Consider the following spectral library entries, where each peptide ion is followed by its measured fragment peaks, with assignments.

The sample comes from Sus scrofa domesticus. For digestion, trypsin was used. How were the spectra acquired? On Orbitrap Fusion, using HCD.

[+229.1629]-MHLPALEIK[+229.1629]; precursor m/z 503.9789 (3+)
(110.071, 202) [imm(H)]
(120.081, 142)
(141.102, 214) [int. PA-CO]
(149.562, 39)
(169.097, 259) [int. PA]
(175.119, 100)
(197.128, 39)
(215.139, 50)
(230.170, 485) [cleaved tag]
(235.641, 120)
(248.181, 118)
(249.638, 99) [b2++]
(282.181, 80) [int. LPA]
(304.161, 46)
(306.180, 124) [b3++]
(333.215, 134) [a1]
(354.706, 85) [b4++]
(361.210, 463) [b1]
(365.239, 49)
(376.275, 735) [y1]
(388.728, 43)
(390.225, 135) [b5++]
(408.273, 57)
(411.224, 50) [int. PALE]
(416.234, 38)
(445.271, 124)
(470.274, 217) [a2]
(473.328, 56)
(487.308, 38)
(489.359, 477) [y2]
(498.269, 999) [b2]
(551.299, 43)
(583.358, 130) [a3]
(600.391, 74) [y3-H2O]
(611.353, 508) [b3]
(618.401, 324) [y3]
(661.317, 85)
(731.485, 208) [y4]
(802.522, 131) [y5]
(899.574, 41) [y6]
Match confidence: confident

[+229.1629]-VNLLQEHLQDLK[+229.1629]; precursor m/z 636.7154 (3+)
(110.071, 267) [imm(H)]
(120.081, 96)
(136.076, 76)
(173.495, 94)
(175.119, 250)
(230.170, 410) [cleaved tag]
(248.181, 144)
(329.238, 63) [b1]
(359.212, 88)
(376.275, 336) [y1]
(430.249, 56)
(443.281, 53) [b2]
(458.280, 66)
(472.297, 133)
(473.255, 63)
(475.343, 50)
(477.323, 51)
(489.359, 188) [y2]
(532.308, 59) [b7++]
(546.381, 66)
(549.322, 100)
(556.365, 98) [b3]
(557.352, 64)
(570.287, 79)
(577.316, 56)
(586.339, 152)
(604.386, 51) [y3]
(605.326, 999)
(658.396, 73)
(660.353, 101)
(669.449, 99) [b4]
(732.443, 109) [y4]
(773.437, 122)
(797.506, 93) [b5]
(812.467, 51)
(851.439, 60)
(926.548, 160) [b6]
(1035.529, 78)
(1052.518, 98)
(1054.526, 90)
Match confidence: confident

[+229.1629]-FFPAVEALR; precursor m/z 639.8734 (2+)
(102.055, 85) [imm(E)]
(120.081, 356) [imm(F)]
(136.076, 139)
(158.092, 100) [y1-NH3]
(159.092, 105)
(169.097, 81) [int. PA]
(173.491, 184)
(175.119, 500) [y1]
(186.153, 69)
(230.170, 999) [cleaved tag]
(248.181, 156)
(268.166, 82) [int. PAV]
(271.176, 91) [y2-NH3]
(343.254, 95)
(349.243, 239) [a1]
(359.240, 248) [y3]
(376.276, 448)
(377.238, 485) [b1]
(397.208, 89) [int. PAVE]
(447.312, 70)
(468.245, 72) [int. PAVEA]
(475.343, 89)
(496.312, 147) [a2]
(515.302, 95)
(524.307, 390) [b2]
(628.386, 108)
(692.396, 396) [b4]
(738.413, 74) [y7-NH3]
(749.332, 171)
(755.440, 402) [y7]
(763.468, 75) [a5]
(791.464, 222) [b5]
(902.508, 230) [y8]
(920.505, 246) [b6]
(991.542, 154) [b7]
(1049.574, 150)
(1120.611, 193)
(1121.611, 500)
(1123.620, 340)
(1124.621, 401)
Match confidence: confident

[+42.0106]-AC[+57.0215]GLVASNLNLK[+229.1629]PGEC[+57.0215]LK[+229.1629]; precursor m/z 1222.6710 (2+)
(133.043, 59) [imm(C(cam))]
(173.149, 38)
(173.491, 645)
(173.500, 104)
(183.076, 72)
(230.170, 643) [cleaved tag]
(240.097, 622)
(274.085, 115) [b2]
(303.149, 49)
(313.243, 57)
(331.107, 999) [b3]
(331.143, 46) [int. C[+57.0215]GL]
(344.160, 45)
(376.275, 310) [y1]
(444.191, 661) [b4]
(489.359, 75) [y2]
(543.259, 307) [b5]
(585.392, 63) [int. NLK[+229.1629]]
(614.294, 67) [b6]
(638.348, 42)
(645.385, 89)
(649.389, 158) [y3]
(701.924, 49)
(758.949, 68) [y9++]
(812.520, 42)
(815.492, 67) [y10++]
(835.450, 69) [y5]
(873.011, 58)
(899.549, 47)
(916.025, 83) [y12++]
(916.531, 109) [y12++ 13C]
(928.450, 51) [b9]
(932.505, 931) [y6]
(951.544, 108) [y13++]
(970.588, 52)
(999.524, 49)
(1001.077, 54) [y14++]
(1214.162, 54) [parent-NH3++]
(1289.763, 102) [y7]
(1512.837, 58) [b12]
Match confidence: confident

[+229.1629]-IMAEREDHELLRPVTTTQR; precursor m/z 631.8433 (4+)
(110.071, 389) [imm(H)]
(115.086, 102)
(169.133, 111)
(173.493, 506)
(175.119, 593) [y1]
(230.170, 615) [cleaved tag]
(248.181, 653)
(343.254, 173) [b1]
(376.275, 228)
(447.312, 145)
(447.553, 154) [b9+++]
(474.293, 138) [b2]
(501.783, 191)
(537.776, 999) [b7++]
(569.300, 116)
(574.977, 168) [b12+++]
(592.859, 220) [y10++]
(606.314, 414) [y5]
(606.807, 104)
(618.000, 120)
(621.085, 143)
(621.336, 125)
(627.589, 254) [parent-NH3++++]
(627.839, 310) [parent-NH3++++ 13C]
(657.380, 154) [y11++]
(670.827, 290) [b9++]
(674.372, 168) [b4]
(704.402, 112)
(705.391, 115) [y6]
(725.909, 729) [y12++]
(727.372, 149) [b10++]
(728.370, 182)
(783.418, 126) [y13++]
(783.915, 186) [b11++]
(784.417, 306) [b11++ 13C]
(789.752, 165)
(790.082, 411)
(802.440, 707) [y7]
(848.443, 114)
(853.445, 149) [b12-NH3++]
Match confidence: confident